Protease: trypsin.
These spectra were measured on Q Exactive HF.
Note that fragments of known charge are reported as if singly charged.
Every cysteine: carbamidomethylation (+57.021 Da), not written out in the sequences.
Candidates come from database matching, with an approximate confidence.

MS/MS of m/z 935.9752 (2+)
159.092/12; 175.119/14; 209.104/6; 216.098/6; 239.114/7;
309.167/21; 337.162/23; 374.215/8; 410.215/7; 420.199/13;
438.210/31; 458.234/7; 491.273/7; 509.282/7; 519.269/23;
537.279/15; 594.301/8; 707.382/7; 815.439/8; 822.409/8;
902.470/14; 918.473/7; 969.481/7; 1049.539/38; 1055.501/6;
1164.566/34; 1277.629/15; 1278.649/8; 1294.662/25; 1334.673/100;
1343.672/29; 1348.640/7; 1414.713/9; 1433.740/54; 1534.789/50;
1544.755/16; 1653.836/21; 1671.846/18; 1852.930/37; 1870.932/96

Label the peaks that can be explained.
y1 +R (175.12), y3 +QA (374.22), y8 (815.44), y9 +S (902.47), y10 +F (1049.54), y11 +D (1164.57), y13 +GL (1334.67), y14 +V (1433.74), y15 +T (1534.79), y16 +H (1671.85), b4 (337.16), b5 +T (438.21), b6 +V (537.28), b7 +G (594.30), b8 +L (707.38), b9 +D (822.41), b10 +F (969.48), y16-18 (1653.84), b5-18 (420.20), b6-18 (519.27), a4 (309.17), a5 (410.22), a6 (509.28), precursor (1870.93), AH internal (209.10), SGA internal (216.10), HT internal (239.11)

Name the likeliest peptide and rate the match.
GAAHTVGLDFSGAALEQAR
Confidence in the match: 99%
Runners-up: none close

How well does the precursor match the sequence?
Compared with the calculated m/z (935.9739), the error amounts to +1.3 ppm.

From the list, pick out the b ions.
b4, b5, b6, b7, b8, b9 and b10.

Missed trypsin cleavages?
None present.